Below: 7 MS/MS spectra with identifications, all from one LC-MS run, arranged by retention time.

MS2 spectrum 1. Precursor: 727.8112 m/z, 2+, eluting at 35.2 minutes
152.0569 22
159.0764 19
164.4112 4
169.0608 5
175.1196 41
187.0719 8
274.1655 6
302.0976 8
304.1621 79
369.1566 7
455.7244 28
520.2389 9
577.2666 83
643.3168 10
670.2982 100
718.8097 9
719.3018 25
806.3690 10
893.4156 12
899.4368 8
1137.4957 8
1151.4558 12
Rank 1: DADNESYAREER [99%]
Explained intensity: 87%; Backbone bonds with an ion: 7 of 11; Taxon: Ruegeria pomeroyi; Neutral mass: 1453.608 Da; Order not fixed by the main ion series: S6-E10
Peaks accounted for: {"159.0764": "a(2)", "169.0608": "b(2)-H2O", "175.1196": "y(1)", "187.0719": "b(2)", "302.0976": "b(3)", "304.1621": "y(2)", "455.7244": "y(7)++", "520.2389": "y(8)++", "577.2666": "y(9)++", "643.3168": "y(5)-NH3", "670.2982": "y(11)++", "718.8097": "prec-H2O++", "719.3018": "prec-NH3++", "893.4156": "y(7)-NH3", "1151.4558": "b(10)"}

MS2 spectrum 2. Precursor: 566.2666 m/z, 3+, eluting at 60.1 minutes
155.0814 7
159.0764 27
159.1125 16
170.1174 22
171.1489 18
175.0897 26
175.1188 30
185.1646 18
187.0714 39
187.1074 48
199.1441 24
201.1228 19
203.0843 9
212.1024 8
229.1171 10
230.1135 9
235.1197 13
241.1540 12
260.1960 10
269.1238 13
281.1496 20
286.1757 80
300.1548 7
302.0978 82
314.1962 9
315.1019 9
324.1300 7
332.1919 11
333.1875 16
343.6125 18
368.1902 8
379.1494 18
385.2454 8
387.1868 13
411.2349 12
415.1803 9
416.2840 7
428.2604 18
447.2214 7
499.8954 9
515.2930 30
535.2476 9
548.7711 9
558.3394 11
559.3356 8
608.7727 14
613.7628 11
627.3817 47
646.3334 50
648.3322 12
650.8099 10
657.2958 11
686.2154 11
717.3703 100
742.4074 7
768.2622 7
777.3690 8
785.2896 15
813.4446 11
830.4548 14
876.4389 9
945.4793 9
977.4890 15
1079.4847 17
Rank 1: C(+57.02)SDEHGVVADPNGVLK [90%]
Explained intensity: 12%; Backbone bonds with an ion: 8 of 15; Taxon: Ruegeria pomeroyi; Neutral mass: 1695.778 Da; Order not fixed by the main ion series: C1-H5, P11-N12, G13-V14, L15-K16
Peaks accounted for: {"260.1960": "y(2)", "314.1962": "y(6)++", "315.1019": "b(5)++", "343.6125": "b(6)++", "416.2840": "y(4)", "627.3817": "y(6)", "686.2154": "b(6)", "742.4074": "y(7)", "785.2896": "b(7)", "813.4446": "y(8)"}

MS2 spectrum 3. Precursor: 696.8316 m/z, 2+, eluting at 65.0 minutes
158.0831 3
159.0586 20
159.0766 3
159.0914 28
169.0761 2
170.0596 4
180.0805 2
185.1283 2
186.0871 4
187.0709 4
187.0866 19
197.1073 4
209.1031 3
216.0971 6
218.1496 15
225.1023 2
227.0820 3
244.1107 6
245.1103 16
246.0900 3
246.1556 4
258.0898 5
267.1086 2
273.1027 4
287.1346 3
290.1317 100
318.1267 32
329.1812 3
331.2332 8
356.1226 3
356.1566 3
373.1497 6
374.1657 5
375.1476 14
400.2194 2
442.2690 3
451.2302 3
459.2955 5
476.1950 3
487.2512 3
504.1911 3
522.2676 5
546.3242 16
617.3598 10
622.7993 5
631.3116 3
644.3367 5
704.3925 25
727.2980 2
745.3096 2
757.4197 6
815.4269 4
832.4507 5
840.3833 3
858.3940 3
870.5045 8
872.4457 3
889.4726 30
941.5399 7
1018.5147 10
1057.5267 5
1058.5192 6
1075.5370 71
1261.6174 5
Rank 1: MWGEGQSASQIAK [99%]
Explained intensity: 73%; Backbone bonds with an ion: 11 of 12; Taxon: Ruegeria pomeroyi; Neutral mass: 1391.649 Da; Order not fixed by the main ion series: A12-K13
Peaks accounted for: {"159.0766": "SA internal", "159.0914": "immonium W", "186.0871": "GQ internal", "187.0709": "GE internal", "216.0971": "QS internal", "218.1496": "y(2)", "287.1346": "QSA internal", "290.1317": "a(2)", "318.1267": "b(2)", "329.1812": "SQI internal", "331.2332": "y(3)", "373.1497": "WGE internal", "374.1657": "QSAS internal", "375.1476": "b(3)", "400.2194": "ASQI internal", "442.2690": "y(4)-NH3", "459.2955": "y(4)", "476.1950": "a(4)", "504.1911": "b(4)", "546.3242": "y(5)", "617.3598": "y(6)", "622.7993": "y(12)-NH3++", "631.3116": "y(12)++", "704.3925": "y(7)", "815.4269": "y(8)-NH3", "832.4507": "y(8)", "872.4457": "y(9)-NH3", "889.4726": "y(9)", "1018.5147": "y(10)", "1057.5267": "y(11)-H2O", "1058.5192": "y(11)-NH3", "1075.5370": "y(11)", "1261.6174": "y(12)"}
Further peaks fit a co-eluting peptide: ALEHAILTAPEAR/2 at m/z 696.38, with b(2) 185.1283, y(2) 246.1556, b(4) 451.2302, b(5) 522.2676, y(6) 644.3367, y(7) 757.4197, y(8) 870.5045, y(9) 941.5399

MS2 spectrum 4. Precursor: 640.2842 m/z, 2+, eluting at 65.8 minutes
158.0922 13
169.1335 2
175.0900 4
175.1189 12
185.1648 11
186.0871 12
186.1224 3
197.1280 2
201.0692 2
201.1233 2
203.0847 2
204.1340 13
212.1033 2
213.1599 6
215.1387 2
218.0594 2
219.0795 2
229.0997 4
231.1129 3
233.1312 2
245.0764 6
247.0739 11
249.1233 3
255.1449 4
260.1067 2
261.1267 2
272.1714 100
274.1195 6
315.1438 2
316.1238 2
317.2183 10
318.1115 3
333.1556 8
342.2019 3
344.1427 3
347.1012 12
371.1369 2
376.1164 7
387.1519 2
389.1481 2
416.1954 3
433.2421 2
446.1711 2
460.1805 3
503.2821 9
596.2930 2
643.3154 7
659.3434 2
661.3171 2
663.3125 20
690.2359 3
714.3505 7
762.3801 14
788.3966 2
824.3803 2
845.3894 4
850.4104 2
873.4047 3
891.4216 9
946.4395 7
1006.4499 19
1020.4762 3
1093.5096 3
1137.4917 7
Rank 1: AAMDEVC(+57.02)GEIGK [99%]
Explained intensity: 34%; Backbone bonds with an ion: 8 of 11; Taxon: Ruegeria pomeroyi; Neutral mass: 1278.554 Da; Order not fixed by the main ion series: G8-E9, G11-K12
Peaks accounted for: {"186.1224": "y(2)-H2O", "204.1340": "y(2)", "274.1195": "b(3)", "317.2183": "y(3)", "318.1115": "AMD internal", "344.1427": "DEV internal", "347.1012": "C(+57.02)GE internal", "371.1369": "b(4)-H2O", "376.1164": "MDE internal", "389.1481": "b(4)", "446.1711": "EVC(+57.02)G internal", "503.2821": "y(5)", "663.3125": "y(6)", "762.3801": "y(7)", "873.4047": "y(8)-H2O", "891.4216": "y(8)", "1006.4499": "y(9)", "1137.4917": "y(10)"}
Further peaks fit a co-eluting peptide: NAFTMAGAAGDPR/2 at m/z 639.80, with y(1) 175.1189, b(2) 186.0871, y(2) 272.1714, b(3) 333.1556, y(7) 643.3154, y(8) 714.3505, y(9) 845.3894, y(10) 946.4395, y(11) 1093.5096

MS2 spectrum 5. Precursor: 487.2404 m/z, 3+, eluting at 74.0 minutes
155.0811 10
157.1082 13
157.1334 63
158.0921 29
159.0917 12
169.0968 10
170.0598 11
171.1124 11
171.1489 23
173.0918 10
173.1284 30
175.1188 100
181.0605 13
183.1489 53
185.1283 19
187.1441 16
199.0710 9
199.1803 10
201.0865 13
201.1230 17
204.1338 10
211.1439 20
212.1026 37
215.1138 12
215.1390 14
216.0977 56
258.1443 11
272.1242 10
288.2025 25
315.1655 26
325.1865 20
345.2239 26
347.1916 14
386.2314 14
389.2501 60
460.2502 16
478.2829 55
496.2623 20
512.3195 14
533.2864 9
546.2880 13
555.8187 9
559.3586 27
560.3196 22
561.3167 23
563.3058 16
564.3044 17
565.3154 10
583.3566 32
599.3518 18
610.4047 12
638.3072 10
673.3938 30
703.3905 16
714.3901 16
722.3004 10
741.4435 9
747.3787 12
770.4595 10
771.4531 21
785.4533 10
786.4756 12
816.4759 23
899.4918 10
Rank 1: AIPNLTQDEMAEK [90%]
Explained intensity: 10%; Backbone bonds with an ion: 3 of 12; Taxon: Ruegeria pomeroyi; Neutral mass: 1458.699 Da; Order not fixed by the main ion series: A1-I2, P3-Q7, D8-M10, A11-K13
Peaks accounted for: {"157.1334": "a(2)", "185.1283": "b(2)", "258.1443": "y(2)-H2O", "347.1916": "y(3)", "638.3072": "y(11)++", "722.3004": "y(6)"}

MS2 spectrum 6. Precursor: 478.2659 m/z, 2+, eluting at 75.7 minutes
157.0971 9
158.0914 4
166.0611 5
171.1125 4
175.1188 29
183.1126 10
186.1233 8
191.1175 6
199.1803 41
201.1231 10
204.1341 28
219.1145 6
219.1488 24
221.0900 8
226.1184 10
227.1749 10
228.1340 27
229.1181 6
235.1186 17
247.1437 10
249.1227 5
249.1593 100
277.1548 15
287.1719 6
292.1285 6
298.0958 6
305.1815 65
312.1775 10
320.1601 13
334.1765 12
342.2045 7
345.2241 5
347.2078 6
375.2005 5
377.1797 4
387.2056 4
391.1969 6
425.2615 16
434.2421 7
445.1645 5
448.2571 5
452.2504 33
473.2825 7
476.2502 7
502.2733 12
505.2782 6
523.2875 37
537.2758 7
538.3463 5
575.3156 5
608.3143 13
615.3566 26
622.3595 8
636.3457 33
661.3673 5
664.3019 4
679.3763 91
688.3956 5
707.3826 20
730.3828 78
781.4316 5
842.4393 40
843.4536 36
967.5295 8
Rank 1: IYGVAFTGK [99%]
Explained intensity: 52%; Backbone bonds with an ion: 7 of 8; Taxon: Ruegeria pomeroyi; Neutral mass: 954.517 Da; Order not fixed by the main ion series: G8-K9
Peaks accounted for: {"157.0971": "GV internal", "171.1125": "VA internal", "186.1233": "y(2)-H2O", "191.1175": "AF-CO internal", "204.1341": "y(2)", "219.1145": "AF internal", "221.0900": "YG internal", "228.1340": "GVA internal", "249.1227": "FT internal", "249.1593": "a(2)", "277.1548": "b(2)", "287.1719": "y(3)-H2O", "305.1815": "y(3)", "320.1601": "YGV internal", "334.1765": "b(3)", "375.2005": "GVAF internal", "377.1797": "AFTG internal", "391.1969": "YGVA internal", "434.2421": "y(4)-H2O", "452.2504": "y(4)", "505.2782": "y(5)-H2O", "523.2875": "y(5)", "622.3595": "y(6)", "661.3673": "y(7)-H2O", "679.3763": "y(7)", "842.4393": "y(8)"}

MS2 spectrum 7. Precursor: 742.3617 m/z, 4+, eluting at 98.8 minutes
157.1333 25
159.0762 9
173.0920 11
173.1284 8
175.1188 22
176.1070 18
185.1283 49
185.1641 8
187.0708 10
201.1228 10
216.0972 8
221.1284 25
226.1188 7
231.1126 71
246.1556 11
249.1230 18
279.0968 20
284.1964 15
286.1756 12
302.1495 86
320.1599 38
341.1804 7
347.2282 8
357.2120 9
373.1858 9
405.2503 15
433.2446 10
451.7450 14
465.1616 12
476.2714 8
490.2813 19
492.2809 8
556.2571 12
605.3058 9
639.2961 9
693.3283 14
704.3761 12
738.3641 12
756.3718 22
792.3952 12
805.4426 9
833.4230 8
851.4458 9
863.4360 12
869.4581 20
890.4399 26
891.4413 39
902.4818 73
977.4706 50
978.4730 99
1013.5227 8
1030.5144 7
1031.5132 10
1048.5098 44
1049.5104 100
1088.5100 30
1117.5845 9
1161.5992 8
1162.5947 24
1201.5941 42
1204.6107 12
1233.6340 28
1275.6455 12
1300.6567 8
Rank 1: VTIGC(+57.02)GPAIYDADASTVASSQPSELETVK [90%]
Explained intensity: 26%; Backbone bonds with an ion: 10 of 28; Taxon: Ruegeria pomeroyi; Neutral mass: 2965.418 Da; Order not fixed by the main ion series: V1-T2, I3-A8, Y10-V17, S20-Q21, S23-L25, T27-K29
Peaks accounted for: {"173.1284": "a(2)", "201.1228": "b(2)", "226.1188": "GPA internal", "286.1756": "y(5)-H2O++", "347.2282": "y(3)", "451.7450": "y(8)++", "465.1616": "YDAD internal", "476.2714": "y(4)", "738.3641": "b(8)-H2O", "756.3718": "b(8)", "805.4426": "y(7)", "851.4458": "b(9)-H2O", "869.4581": "b(9)", "902.4818": "y(8)", "1013.5227": "y(9)-NH3", "1049.5104": "y(20)++", "1117.5845": "y(10)", "1204.6107": "y(11)", "1275.6455": "y(12)"}
Further peaks fit a co-eluting peptide: FTALASGEVDMLAR/2 at m/z 740.88, with y(1) 175.1188, y(2) 246.1556, b(2) 249.1230, b(3) 320.1599, b(4) 433.2446, y(4) 490.2813, y(5) 605.3058, y(6) 704.3761, y(7) 833.4230, y(8) 890.4399, y(9) 977.4706, y(10) 1048.5098, y(11) 1161.5992

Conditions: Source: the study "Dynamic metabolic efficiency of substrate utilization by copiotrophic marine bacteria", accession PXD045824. Species in the dataset: Alteromonas macleodii and Ruegeria pomeroyi DSS-3. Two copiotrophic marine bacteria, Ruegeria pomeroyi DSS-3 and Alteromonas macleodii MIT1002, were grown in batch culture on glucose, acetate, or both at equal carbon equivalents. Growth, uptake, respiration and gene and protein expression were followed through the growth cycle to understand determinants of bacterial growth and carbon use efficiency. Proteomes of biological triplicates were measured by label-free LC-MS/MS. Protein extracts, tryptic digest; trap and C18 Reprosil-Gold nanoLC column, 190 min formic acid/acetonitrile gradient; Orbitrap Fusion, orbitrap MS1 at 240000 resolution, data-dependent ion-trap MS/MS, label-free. The sample: strain: DSS-3; material: cells; medium: acetate. The proteins underwent trypsin digestion. The peptides were measured on Orbitrap Fusion.